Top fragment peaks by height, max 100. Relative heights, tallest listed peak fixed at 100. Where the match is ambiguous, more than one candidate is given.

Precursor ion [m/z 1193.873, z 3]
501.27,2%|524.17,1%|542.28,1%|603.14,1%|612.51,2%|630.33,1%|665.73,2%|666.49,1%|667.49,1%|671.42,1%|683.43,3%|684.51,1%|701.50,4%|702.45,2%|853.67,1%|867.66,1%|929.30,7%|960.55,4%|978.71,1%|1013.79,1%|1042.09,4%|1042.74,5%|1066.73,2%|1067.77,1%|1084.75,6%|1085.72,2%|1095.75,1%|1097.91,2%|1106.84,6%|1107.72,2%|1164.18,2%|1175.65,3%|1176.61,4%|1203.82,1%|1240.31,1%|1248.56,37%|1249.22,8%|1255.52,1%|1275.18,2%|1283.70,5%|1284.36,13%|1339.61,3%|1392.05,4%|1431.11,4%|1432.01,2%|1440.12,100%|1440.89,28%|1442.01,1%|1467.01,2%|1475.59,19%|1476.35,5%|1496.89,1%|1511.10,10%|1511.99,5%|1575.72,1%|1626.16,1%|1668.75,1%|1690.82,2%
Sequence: AQETEAAPSQAPADEPEPESAAAQSQEN[Deamidated]QDTRPK
Conf.: low
Other possibilities: AQETEAAPSQAPADEPEPESAAAQSQENQ[Deamidated]DTRPK, very low; AQETEAAPSQAPADEPEPESAAAQSQ[Deamidated]ENQDTRPK, very low; AQETEAAPSQAPADEPEPESAAAQ[Deamidated]SQENQDTRPK, very low
The peaks do not settle the modification site.
Species: Homo sapiens
Neutral mass: 3578.597 Da
Assigned peaks (first sequence): 1440.12: y27^2 | 1248.56: y23^2 | 1475.59: y28^2 | 1284.36: y24^2 | 1511.10: y29^2 | 929.30: y17^2 | 1106.84: y20^2 | 1042.74: y19^2 | 1431.11: y27-H2O^2 | 1392.05: y26^2 | 701.50: b7 | 960.55: y27^3 | 683.43: b7-H2O | 501.27: y4 | 1097.91: y20-H2O^2 | 702.45: b7 iso1 | 684.51: b7-H2O iso1

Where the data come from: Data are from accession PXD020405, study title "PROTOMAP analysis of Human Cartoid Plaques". The sample material stems from Homo sapiens. 100 µg protein extract separated on 10% SDS-PAGE; each lane cut into 22 bands, in-gel trypsin digestion; label-free LC-MS/MS on LTQ or LTQ Orbitrap Velos. Experimental condition: material: carotid atherosclerotic plaque tissue; clinical group: carotid atherosclerosis; method: SDS-PAGE in-gel tryptic digest, label-free LC-MS/MS; fraction: gel band 7. Proteins were digested with trypsin. Peptide fragmentation: CID. Expect fragment mass errors of up to 0.5 m/z.